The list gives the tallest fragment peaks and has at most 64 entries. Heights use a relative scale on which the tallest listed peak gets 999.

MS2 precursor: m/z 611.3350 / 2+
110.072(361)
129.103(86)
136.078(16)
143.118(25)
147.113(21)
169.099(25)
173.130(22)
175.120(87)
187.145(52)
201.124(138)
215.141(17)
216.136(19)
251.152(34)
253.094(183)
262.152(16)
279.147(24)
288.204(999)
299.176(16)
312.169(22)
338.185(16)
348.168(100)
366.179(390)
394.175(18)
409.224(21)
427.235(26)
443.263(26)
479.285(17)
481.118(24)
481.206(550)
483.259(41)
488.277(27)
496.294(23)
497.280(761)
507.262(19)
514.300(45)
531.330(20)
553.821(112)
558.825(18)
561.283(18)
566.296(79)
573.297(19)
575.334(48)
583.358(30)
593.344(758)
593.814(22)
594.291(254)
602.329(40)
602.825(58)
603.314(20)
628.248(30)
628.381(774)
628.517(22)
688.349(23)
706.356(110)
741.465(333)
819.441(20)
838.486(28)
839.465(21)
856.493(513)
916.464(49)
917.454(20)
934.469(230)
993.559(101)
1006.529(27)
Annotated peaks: 110.07 (H immonium); 175.12 (y1); 201.12 (a2); 251.15 (internal IH); 253.09 (internal HD); 288.20 (y2); 338.19 (a3); 348.17 (b3-H2O); 366.18 (b3); 481.21 (b4); 488.28 (y8-H2O++); 497.28 (y8++); 514.30 (y4-NH3); 531.33 (y4); 553.82 (y9++); 566.30 (a5); 594.29 (b5); 602.33 (parent-H2O++); 602.83 (parent-NH3++); 628.38 (y5); 741.47 (y6); 819.44 (b7); 838.49 (y7-H2O); 839.47 (y7-NH3); 856.49 (y7); 916.46 (b8-H2O); 934.47 (b8); 993.56 (y8)
Shortlist:
* DIHDIPKDLR 0.99
Theoretical neutral mass: 1220.6513 Da
Intensity explained: 78%
Bond coverage: 9 of 9
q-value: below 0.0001
Protein match: Lon protease (lon, A0A4P6HPL7)
Precursor neutral mass: 1220.655 Da

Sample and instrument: Sample conditions: material: cells; genotype: wild type; treatment: electron donor: methanol; dose: 20 mM; medium: sulfate basal medium with cobalt and vitamin B12; time: mid-exponential phase. Protease for the digest: trypsin. Which instrument and fragmentation? Orbitrap Exploris 480 and HCD.